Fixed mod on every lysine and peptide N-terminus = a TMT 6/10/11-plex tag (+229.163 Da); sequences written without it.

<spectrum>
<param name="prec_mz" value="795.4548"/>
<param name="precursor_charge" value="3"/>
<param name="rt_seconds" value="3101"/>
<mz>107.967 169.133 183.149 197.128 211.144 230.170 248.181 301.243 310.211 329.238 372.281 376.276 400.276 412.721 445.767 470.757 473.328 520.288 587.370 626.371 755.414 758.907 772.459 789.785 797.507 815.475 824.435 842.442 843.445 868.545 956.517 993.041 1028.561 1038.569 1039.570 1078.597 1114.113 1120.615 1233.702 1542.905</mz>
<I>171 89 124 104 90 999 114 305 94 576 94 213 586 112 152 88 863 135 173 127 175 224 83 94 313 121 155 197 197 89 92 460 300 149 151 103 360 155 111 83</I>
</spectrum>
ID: VAPEESPVLLTEAPLNPK and a sodium ion in place of a proton (+21.982 Da), position not fixed by the fragments - 90%
Measured neutral mass: 2383.343 Da
Matched peaks:
- 376.28: y1
- 473.33: y2
- 587.37: y3
- 797.51: y5
- 868.55: y6
- 1120.62: y8
- 1233.70: y9
- 1542.91: y12
- 815.48: y13++
- 993.04: y16++
- 1028.56: y17++
- 329.24: b1
- 400.28: b2
- 626.37: b4
- 755.41: b5
- 842.44: b6
- 1038.57: b8
- 824.44: b6-H2O
- 301.24: a1
- 372.28: a2
- 789.79: parent-NH3+++
- 169.13: internal PV-CO
- 183.15: internal PL-CO
- 197.13: internal PV
- 211.14: internal PL
- 310.21: internal PVL
- 230.17: whole tag
- 843.45: b6 M+1
- 1039.57: b8 M+1

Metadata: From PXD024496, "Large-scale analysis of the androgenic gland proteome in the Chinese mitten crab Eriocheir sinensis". The sample analysed here came from Eriocheir sinensis. Sample details: material: androgenic gland. Digest: trypsin. Mass spectrometer Q Exactive HF, fragmentation HCD.